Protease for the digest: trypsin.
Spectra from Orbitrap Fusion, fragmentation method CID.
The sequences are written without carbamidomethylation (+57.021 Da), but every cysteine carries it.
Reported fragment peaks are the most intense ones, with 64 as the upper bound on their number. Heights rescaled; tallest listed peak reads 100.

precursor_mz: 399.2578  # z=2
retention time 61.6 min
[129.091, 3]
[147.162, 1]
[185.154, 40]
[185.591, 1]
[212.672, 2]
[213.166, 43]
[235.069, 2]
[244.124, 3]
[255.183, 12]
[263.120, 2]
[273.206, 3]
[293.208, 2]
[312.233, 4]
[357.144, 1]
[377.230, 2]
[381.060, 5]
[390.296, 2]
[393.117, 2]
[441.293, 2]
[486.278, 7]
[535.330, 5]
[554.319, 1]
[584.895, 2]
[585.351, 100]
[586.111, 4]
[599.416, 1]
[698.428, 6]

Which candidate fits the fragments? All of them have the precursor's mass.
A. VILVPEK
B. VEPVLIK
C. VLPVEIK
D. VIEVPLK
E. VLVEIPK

E - VLVEIPK.

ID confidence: good
Peak identities: 213.17 [b2] | 312.23 [b3] | 486.28 [y4] | 585.35 [y5] | 698.43 [y6]